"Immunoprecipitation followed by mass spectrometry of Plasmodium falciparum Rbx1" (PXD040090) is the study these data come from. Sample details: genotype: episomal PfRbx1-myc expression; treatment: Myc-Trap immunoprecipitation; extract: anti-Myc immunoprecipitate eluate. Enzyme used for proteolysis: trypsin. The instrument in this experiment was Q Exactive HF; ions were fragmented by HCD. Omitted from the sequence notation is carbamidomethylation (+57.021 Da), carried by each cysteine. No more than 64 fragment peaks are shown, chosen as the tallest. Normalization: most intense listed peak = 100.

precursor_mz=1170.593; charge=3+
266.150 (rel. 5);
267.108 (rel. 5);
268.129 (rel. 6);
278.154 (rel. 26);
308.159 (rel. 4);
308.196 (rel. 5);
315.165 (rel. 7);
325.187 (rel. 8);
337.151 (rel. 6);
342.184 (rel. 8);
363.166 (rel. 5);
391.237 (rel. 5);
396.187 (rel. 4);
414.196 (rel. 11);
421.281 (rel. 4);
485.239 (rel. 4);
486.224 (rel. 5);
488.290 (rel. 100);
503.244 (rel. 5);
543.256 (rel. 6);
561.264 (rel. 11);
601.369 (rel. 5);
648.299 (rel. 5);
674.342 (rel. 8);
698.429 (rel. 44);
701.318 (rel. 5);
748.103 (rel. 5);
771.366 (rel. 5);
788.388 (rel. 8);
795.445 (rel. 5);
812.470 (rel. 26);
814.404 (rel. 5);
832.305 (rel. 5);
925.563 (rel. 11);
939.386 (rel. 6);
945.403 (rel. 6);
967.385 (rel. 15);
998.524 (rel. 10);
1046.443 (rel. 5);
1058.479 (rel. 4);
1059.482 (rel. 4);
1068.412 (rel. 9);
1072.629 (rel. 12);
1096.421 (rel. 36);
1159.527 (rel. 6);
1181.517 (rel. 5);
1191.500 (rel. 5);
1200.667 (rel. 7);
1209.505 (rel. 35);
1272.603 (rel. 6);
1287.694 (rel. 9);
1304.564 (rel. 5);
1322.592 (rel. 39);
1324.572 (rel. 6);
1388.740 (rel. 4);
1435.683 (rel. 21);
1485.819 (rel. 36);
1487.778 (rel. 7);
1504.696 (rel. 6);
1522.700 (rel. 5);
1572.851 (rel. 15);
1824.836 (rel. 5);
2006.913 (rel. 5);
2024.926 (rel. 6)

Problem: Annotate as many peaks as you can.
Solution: 278.154 y2 +MK, 391.237 y3 +L, 488.290 y4 +P, 601.369 y5 +L, 698.429 y6 +P, 812.470 y7 +N, 925.563 y8 +I, 1072.629 y9 +F, 1200.667 y10 +Q, 1287.694 y11 +S, 1388.740 y12 +T, 1485.819 y13 +P, 1572.851 y14 +S, 967.385 b8, 1096.421 b9 +E, 1209.505 b10 +I, 1322.592 b11 +L, 1435.683 b12 +L, 1522.700 b13 +S, 1824.836 b16 +TSN, 2024.926 b18 +LS, 795.445 y7-NH3, 1191.500 b10-H2O, 1304.564 b11-H2O, 1504.696 b13-H2O, 2006.913 b18-H2O, 939.386 a8, 1181.517 a10, 267.108 internal-HE, 308.196 internal-PLP, 315.165 internal-SNL, 325.187 internal-INP, 342.184 internal-PLM, 363.166 internal-SQF, 414.196 internal-PTSQ, 421.281 internal-PLPL, 543.256 internal-YHEI, 561.264 internal-PTSQF

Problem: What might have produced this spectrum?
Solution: YTDEGTYHEILLSTSNLSPTSQFINPLPLMK 0.99

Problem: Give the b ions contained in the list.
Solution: b8, b9, b10, b11, b12, b13, b16 and b18.

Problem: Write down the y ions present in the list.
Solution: y2, y3, y4, y5, y6, y7, y8, y9, y10, y11, y12, y13 and y14.